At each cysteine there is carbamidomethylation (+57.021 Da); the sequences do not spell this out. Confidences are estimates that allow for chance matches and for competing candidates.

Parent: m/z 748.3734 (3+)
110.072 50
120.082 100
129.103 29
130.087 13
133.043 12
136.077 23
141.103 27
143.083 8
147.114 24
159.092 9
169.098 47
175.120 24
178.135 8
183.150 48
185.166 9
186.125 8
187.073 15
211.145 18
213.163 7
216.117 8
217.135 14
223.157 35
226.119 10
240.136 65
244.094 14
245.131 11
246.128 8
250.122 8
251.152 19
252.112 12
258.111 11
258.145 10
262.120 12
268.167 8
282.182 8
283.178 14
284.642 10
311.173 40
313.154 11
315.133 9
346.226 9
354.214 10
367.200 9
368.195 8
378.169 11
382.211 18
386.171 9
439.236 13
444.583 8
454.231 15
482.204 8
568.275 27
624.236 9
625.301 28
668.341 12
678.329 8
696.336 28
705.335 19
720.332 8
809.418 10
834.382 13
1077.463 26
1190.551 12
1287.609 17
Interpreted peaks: imm(H) 110.072 | imm(F) 120.082 | y1-H2O 129.103 | y1-NH3 130.087 | imm(Y) 136.077 | a2 141.103 | internal-AA 143.083 | y1 147.114 | b2 169.098 | internal-PL-CO 183.150 | internal-GE 187.073 | internal-PL 211.145 | internal-FP-CO 217.135 | b3 240.136 | internal-GEG 244.094 | internal-FP 245.131 | internal-HN 252.112 | internal-AGE 258.111 | internal-PLG 268.167 | a4 283.178 | y5 2+ 284.642 | b4 311.173 | internal-AGEG 315.133 | a5 354.214 | y3 367.200 | b5 382.211 | b6 439.236 | y4 454.231 | b7 568.275 | b8 625.301 | a9 668.341 | b9-H2O 678.329 | b9 696.336 | y6 705.335 | b10 809.418 | y7 834.382 | y10 1077.463 | y11 1190.551 | y12 1287.609
Matches: {"PAAAAGEGALFPLGGEEHNSGYK": "99%"}
PTMs: none
Formula: C99H147N27O33
Monoisotopic mass: 2242.0655 Da
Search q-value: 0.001
Peptide ends: one end was not made by the enzyme
Residues the ladder does not order: P1-A2, G14-E16, G21-Y22

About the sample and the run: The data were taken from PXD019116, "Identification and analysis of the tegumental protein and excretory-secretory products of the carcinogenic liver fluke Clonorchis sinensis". Species in the dataset: Rattus norvegicus and Clonorchis sinensis. Proteins in urea lysis buffer were acetone precipitated, reduced, alkylated and trypsin digested, then desalted on Strata X SPE. NanoLC (EASY-nLC 1000, C18) coupled to an LTQ Orbitrap Elite, data-dependent top-20 HCD. Proteolysis: trypsin. Spectrometer: LTQ Orbitrap Elite.